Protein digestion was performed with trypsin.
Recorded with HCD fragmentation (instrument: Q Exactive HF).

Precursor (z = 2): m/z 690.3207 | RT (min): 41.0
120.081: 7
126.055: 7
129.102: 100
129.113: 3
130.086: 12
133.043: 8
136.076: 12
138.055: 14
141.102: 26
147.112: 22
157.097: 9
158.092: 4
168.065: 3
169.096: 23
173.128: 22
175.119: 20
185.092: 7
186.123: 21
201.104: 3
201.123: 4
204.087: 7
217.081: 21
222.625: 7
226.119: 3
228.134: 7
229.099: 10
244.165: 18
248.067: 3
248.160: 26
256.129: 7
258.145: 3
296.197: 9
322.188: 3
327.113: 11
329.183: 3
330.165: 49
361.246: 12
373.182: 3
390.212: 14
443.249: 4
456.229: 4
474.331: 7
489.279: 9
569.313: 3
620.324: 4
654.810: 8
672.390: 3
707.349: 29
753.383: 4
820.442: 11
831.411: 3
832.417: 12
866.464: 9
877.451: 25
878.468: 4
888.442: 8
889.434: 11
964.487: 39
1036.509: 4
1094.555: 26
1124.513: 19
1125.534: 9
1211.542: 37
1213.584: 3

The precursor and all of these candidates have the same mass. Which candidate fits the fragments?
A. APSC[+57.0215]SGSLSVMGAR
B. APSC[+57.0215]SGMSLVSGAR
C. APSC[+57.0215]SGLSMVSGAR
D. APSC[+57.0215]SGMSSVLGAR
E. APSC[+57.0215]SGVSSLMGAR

APSC[+57.0215]SGLSMVSGAR, choice C. Matched b and y ions by option: 10 for A, 11 for B, 13 for C, 9 for D and 9 for E.

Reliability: 0.99
Ion assignments: [(129.113, "R immonium"), (133.043, "C(cam) immonium"), (141.102, "a2+"), (158.092, "y1-NH3+"), (169.096, "b2+"), (175.119, "y1+"), (228.134, "a3+"), (256.129, "b3+"), (258.145, "internal SGL"), (373.182, "y4-NH3+"), (390.212, "y4+"), (489.279, "y5+"), (620.324, "y6+"), (654.810, "y13++"), (707.349, "y7+"), (820.442, "y8+"), (877.451, "y9+"), (964.487, "y10+"), (1124.513, "y11+"), (1211.542, "y12+")]